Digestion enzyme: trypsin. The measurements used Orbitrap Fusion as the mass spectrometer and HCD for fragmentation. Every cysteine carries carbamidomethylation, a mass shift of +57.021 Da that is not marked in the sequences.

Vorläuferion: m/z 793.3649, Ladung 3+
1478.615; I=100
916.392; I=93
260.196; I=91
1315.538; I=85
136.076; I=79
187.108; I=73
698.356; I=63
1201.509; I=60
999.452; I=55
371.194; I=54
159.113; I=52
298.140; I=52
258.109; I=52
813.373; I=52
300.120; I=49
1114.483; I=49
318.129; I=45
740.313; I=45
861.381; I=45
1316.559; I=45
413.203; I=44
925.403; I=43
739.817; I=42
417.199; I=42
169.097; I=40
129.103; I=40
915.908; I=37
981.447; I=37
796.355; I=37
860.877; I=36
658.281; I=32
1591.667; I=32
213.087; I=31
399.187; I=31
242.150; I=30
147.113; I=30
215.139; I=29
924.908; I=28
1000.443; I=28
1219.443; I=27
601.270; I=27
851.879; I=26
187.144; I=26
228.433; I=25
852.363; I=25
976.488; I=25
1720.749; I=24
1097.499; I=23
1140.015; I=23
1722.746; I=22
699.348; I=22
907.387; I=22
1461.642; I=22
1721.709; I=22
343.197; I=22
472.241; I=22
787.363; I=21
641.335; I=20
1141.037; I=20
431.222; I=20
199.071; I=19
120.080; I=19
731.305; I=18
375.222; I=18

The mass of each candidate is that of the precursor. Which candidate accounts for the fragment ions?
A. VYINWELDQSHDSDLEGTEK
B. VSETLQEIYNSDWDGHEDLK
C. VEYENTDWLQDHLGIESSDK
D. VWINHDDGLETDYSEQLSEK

Selected: B, VSETLQEIYNSDWDGHEDLK. The b and y ions that match come to 4 for A, 22 for B, 2 for C and 2 for D.

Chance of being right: 99%
Annotated peaks:
y1-H2O+ 129.10
imm. Y 136.08
y1+ 147.11
a2+ 159.11
b2-H2O+ 169.10
b2+ 187.11
int. TL-CO 187.14
int. TL 215.14
int. LQ 242.15
int. QE 258.11
y2+ 260.20
b3-H2O+ 298.14
int. SET-H2O 300.12
int. SET 318.13
int. TLQ 343.20
int. LQE 371.19
y3+ 375.22
b4-H2O+ 399.19
b4+ 417.20
int. ETLQ 472.24
y10++ 601.27
y5+ 641.34
y11++ 658.28
y6+ 698.36
y12-NH3++ 731.31
y12++ 739.82
y12++ isotope 740.31
precursor-H2O+++ 787.36
y13++ 796.36
y7+ 813.37
y14-H2O++ 851.88
y14-NH3++ 852.36
y14++ 860.88
y14++ isotope 861.38
y15-H2O++ 915.91
y15-NH3++ 916.39
y15++ 924.91
y15++ isotope 925.40
y16++ 981.45
y8+ 999.45
y9+ 1114.48
y19++ 1140.02
y10+ 1201.51
y11+ 1315.54
y12+ 1478.62
y14+ 1720.75